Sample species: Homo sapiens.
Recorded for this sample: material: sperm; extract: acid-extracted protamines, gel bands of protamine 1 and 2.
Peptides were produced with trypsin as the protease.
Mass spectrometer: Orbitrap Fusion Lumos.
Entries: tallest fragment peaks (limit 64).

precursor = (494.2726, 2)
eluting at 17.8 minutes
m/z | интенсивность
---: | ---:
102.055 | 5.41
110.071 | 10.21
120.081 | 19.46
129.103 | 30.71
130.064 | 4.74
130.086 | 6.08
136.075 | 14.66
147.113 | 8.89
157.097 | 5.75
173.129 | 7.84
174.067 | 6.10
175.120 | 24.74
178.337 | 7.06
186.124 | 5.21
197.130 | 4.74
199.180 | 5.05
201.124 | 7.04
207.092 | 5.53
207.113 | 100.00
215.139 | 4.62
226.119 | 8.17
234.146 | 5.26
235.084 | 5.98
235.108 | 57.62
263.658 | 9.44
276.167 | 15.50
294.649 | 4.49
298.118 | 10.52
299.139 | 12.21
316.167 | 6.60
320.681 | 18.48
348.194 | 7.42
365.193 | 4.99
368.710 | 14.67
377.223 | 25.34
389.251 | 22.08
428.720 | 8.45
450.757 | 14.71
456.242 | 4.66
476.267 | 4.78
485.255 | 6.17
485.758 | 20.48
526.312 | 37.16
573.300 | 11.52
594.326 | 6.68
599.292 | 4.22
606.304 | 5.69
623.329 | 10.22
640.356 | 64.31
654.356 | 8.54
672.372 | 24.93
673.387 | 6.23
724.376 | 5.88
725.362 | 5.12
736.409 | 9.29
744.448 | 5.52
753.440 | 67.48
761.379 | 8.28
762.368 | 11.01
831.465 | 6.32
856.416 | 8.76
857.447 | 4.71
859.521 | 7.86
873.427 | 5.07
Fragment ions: 175.12 y1, 276.17 y2, 389.25 y3, 526.31 y4, 263.66 y4^2, 640.36 y5, 320.68 y5^2, 753.44 y6, 377.22 y6^2, 450.76 y7^2, 235.11 b2, 348.19 b3, 599.29 b5, 623.33 y5-NH3, 736.41 y6-NH3, 368.71 y6-NH3^2, 207.11 a2, 485.76 precursor-NH3^2, 197.13 internal LT-H2O, 215.14 internal LT, 365.19 internal LNH, 110.07 imm H, 120.08 imm F
Candidates, best first:
- SFLNHLTR (99%)
Modifications: none; Formula: C44H70N14O12; Monoisotopic mass: 986.5298 Da; Matched intensity: 63%; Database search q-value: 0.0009; From protein: Uncharacterized protein C20orf144 (C20orf144, Q9BQM9); Taxon: Homo sapiens; Neutral mass: 986.531 Da